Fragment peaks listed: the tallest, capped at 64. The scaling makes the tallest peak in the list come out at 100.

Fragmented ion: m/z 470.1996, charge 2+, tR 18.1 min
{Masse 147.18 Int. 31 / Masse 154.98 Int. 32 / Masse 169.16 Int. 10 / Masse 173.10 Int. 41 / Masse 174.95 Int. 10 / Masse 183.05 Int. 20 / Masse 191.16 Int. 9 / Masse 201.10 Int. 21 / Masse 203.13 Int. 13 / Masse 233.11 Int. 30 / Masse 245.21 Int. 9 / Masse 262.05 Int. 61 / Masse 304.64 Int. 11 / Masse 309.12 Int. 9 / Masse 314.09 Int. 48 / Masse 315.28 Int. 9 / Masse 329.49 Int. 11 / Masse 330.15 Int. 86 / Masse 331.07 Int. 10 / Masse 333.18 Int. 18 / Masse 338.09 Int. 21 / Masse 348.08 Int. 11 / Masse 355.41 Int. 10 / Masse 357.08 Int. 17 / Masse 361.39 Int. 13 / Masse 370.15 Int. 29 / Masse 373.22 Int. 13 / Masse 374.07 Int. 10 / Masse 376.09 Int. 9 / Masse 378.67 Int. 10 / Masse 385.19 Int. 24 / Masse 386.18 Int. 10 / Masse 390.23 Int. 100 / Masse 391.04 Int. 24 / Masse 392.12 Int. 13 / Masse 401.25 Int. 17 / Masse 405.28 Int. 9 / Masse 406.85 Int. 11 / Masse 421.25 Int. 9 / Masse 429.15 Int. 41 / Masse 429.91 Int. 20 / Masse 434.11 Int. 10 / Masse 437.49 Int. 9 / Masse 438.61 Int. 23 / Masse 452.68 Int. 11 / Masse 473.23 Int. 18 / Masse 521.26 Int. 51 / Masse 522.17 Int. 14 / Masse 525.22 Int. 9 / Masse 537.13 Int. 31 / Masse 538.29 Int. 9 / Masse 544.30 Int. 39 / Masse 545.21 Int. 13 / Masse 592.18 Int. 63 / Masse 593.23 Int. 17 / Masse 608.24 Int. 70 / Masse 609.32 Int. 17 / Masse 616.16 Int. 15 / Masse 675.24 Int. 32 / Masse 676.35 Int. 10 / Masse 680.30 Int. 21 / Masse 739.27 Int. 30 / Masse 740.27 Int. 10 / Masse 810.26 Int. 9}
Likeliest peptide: EAM[Oxidation]AMGADK
Assignment confidence: 0.75
Competing matches: EAMAM[Oxidation]GADK, 0.20
Localization is not certain.
Protein match: Electron transfer flavoprotein small subunit (HMPREF0389_00743, D6GPX0)
Position in protein: 72-80
Assignments (first sequence):
* 147.18 = y1
* 173.10 = a2
* 183.05 = b2-H2O
* 201.10 = b2
* 262.05 = y2
* 330.15 = b3-H2O
* 333.18 = y3
* 348.08 = b3
* 390.23 = y4
* 391.04 = y4 13C
* 401.25 = b4-H2O
* 521.26 = y5
* 522.17 = y5 13C
* 592.18 = y6
* 593.23 = y6 13C
* 739.27 = y7
* 740.27 = y7 13C
* 810.26 = y8

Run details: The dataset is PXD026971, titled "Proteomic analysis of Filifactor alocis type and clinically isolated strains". The sample was prepared from Filifactor alocis. Sample details: material: cells; medium: fastidious anaerobe agar; time: 3 days; extract: tryptic digest (PreOmics iST). The enzyme used for digestion was trypsin. The fragmentation method was HCD, and the measurements were made on Orbitrap Fusion. Fragment m/z values are accurate only to about 0.5.